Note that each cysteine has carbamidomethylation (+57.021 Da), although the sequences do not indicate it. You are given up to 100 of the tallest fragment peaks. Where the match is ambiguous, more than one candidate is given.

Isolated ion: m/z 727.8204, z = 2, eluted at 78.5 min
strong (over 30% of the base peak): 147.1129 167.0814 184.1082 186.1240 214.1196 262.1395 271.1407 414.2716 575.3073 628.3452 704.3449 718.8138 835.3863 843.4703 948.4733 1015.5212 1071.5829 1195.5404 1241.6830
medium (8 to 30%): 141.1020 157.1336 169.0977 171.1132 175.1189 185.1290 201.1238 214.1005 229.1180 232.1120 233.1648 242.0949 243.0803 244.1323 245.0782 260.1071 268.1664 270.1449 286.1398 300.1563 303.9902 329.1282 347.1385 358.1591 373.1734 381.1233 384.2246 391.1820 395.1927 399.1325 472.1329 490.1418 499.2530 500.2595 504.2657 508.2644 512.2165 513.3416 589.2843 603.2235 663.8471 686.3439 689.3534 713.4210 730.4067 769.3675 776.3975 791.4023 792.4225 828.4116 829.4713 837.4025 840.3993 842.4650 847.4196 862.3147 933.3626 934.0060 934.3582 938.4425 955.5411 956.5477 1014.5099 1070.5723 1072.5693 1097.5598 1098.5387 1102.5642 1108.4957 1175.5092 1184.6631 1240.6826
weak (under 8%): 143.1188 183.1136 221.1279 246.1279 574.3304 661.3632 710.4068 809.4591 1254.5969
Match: QMSCLMEALEDK (confidence 99%)
Mods: only the fixed ones
Mass error: +0.8 ppm
Bond coverage: 10 of 11
Observed mass: 1453.626 Da
Residues whose order the peaks leave open: Q1-M2
Matched peaks: 147.11 = y1 | 262.14 = y2 | 391.18 = y3 | 504.27 = y4 | 575.31 = y5 | 704.34 = y6 | 835.39 = y7 | 948.47 = y8 | 1108.50 = y9 | 1195.54 = y10 | 260.11 = b2 | 347.14 = b3 | 244.13 = y2-H2O | 373.17 = y3-H2O | 242.09 = b2-H2O | 243.08 = b2-NH3 | 329.13 = b3-H2O | 490.14 = b4-NH3 | 603.22 = b5-NH3 | 933.36 = b8-H2O | 232.11 = a2 | 718.81 = parent-H2O^2 | 358.16 = int(LED) | 934.36 = b8-H2O M+1
Looks chimeric with: NVGLDIEAEVPAVK [z=2] - 214.12 = b2 | 271.14 = b3 | 384.22 = b4 | 414.27 = y4 | 499.25 = b5 | 513.34 = y5 | 713.42 = y7 | 842.47 = y8 | 955.54 = y9 | 1070.57 = y10 | 1240.68 = y12

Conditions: Sampled organism(s): Bos taurus. Sample details: material: testes parenchyma. Protease for the digest: trypsin. Acquired on Q Exactive with HCD.